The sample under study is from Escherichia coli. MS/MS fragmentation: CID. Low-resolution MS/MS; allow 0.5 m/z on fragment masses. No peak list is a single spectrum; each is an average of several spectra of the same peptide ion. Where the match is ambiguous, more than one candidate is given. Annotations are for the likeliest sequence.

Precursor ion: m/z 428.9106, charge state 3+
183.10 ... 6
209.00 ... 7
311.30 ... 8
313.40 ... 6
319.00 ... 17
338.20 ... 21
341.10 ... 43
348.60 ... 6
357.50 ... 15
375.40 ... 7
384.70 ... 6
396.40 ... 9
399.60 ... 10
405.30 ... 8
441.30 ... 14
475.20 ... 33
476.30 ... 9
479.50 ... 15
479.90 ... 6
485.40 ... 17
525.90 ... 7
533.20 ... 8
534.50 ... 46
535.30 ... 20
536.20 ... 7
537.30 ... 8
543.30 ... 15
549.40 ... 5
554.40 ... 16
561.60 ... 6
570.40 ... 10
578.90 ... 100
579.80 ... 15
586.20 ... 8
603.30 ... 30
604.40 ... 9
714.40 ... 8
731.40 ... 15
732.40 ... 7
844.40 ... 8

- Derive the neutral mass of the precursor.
  Mass (neutral) 1283.710 Da, computed as (m/z − 1.00728) × 3.

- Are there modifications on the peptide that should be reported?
  None to report.

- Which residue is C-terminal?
  Arginine (R)

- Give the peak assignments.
  183.10: b2-NH3, 338.20: y2, 441.30: b4, 475.20: y3, 476.30: y3 13C, 479.50: y7 2+, 543.30: y8 2+, 554.40: b5, 578.90: y9 2+, 586.20: y4-NH3, 603.30: y4, 604.40: y4 13C, 731.40: y5, 732.40: y5 13C, 844.40: y6

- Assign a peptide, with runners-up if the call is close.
  KAQIIQQHYR, 99%

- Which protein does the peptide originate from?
  Ribonucleoside-diphosphate reductase 2 subunit beta (nrdF, P37146), residues 134 to 143.

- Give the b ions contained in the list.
  b4 and b5.

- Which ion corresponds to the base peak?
  m/z 578.90 corresponds to y9 2+, i.e. the last 9 residues (AQIIQQHYR), charge 2+.